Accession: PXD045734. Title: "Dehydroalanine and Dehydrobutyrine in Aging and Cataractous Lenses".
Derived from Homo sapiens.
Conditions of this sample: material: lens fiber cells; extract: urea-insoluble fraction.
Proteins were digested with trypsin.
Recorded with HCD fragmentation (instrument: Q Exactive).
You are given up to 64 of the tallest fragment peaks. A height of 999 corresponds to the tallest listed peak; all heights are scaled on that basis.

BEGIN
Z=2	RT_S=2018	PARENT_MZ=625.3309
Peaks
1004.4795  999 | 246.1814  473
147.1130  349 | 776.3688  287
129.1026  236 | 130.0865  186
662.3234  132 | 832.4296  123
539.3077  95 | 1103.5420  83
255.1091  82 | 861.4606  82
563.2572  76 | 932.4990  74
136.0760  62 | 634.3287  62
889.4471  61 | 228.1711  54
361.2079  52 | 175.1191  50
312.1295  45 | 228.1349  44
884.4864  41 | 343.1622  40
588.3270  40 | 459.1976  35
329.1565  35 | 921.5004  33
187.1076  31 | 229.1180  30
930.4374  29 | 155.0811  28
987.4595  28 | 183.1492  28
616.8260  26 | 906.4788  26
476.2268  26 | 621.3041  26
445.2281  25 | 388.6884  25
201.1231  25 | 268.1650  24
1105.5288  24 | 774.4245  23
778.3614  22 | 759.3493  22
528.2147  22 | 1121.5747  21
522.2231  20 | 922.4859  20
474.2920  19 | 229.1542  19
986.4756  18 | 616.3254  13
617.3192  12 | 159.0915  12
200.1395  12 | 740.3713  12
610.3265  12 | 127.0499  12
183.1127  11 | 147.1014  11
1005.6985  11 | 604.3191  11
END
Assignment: (cam)-DRFSVNLDVK (80%); else D(cam)RFSVNLDVK (5%)
Same sequence; the site is what is uncertain.
Protein: Alpha-crystallin B chain (CRYAB, P02511)
Residues: 73-82
Organism: Homo sapiens
Assignments (best match): y(1)-H2O 129.1026, y(1)-NH3 130.0865, y(1) 147.1130, int(SV) 187.1076, int(NL-CO) 200.1395, int(LD-CO) 201.1231, int(NL) 228.1349, y(2)-H2O 228.1711, int(LD) 229.1180, y(2)-NH3 229.1542, y(2) 246.1814, b(2)-NH3 312.1295, b(2) 329.1565, int(NLD) 343.1622, y(3) 361.2079, b(6)^2 388.6884, b(7)^2 445.2281, b(3)-NH3 459.1976, y(4) 474.2920, b(3) 476.2268, y(9)^2 539.3077, b(4) 563.2572, y(5) 588.3270, precursor-H2O^2 616.3254, precursor-NH3^2 616.8260, a(5) 634.3287, b(5) 662.3234, b(6)-NH3 759.3493, y(7) 774.4245, b(6) 776.3688, a(7) 861.4606, b(7) 889.4471, y(8) 921.5004, b(8)-H2O 986.4756, b(8)-NH3 987.4595, b(8) 1004.4795, b(9) 1103.5420